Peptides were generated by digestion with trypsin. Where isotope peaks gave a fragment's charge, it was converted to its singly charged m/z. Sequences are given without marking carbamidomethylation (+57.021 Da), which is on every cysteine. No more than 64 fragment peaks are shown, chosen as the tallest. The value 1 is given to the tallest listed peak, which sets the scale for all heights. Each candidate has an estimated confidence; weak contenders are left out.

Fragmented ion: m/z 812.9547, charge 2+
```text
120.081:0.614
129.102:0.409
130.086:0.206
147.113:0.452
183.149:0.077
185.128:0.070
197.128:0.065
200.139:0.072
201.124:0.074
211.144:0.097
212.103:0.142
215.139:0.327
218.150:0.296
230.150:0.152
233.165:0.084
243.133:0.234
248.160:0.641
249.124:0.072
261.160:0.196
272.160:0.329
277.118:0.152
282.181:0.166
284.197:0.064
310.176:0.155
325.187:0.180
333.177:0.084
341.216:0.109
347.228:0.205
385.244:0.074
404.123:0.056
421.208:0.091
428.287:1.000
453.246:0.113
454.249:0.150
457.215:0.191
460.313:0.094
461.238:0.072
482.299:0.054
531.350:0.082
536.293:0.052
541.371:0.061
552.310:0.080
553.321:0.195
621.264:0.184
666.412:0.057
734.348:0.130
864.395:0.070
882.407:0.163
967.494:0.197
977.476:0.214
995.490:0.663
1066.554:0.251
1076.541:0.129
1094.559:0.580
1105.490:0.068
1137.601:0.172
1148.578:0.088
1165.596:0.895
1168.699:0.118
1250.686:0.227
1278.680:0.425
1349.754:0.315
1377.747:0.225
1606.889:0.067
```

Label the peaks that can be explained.
147.11	y_1+
248.16	y_2+
347.23	y_3+
460.31	y_4+
531.35	y_5+
1168.70	y_12+
457.22	b_4+
882.41	b_9+
995.49	b_10+
1094.56	b_11+
1165.60	b_12+
1278.68	b_13+
1377.75	b_14+
129.10	y_1-H2O+
130.09	y_1-NH3+
230.15	y_2-H2O+
864.40	b_9-H2O+
977.48	b_10-H2O+
1076.54	b_11-H2O+
1148.58	b_12-NH3+
967.49	a_10+
1137.60	a_12+
1250.69	a_13+
1349.75	a_14+
185.13	int AL
201.12	int SL
284.20	int LVA
385.24	int ALVT

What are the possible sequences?
GNERPPSGSLVALVTK
Estimated probability: 0.99

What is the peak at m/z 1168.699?
m/z 1168.699, ion y_12+, the last 12 residues (PPSGSLVALVTK), charge 1+.

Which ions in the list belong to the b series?
b4, b9, b10, b11, b12, b13 and b14.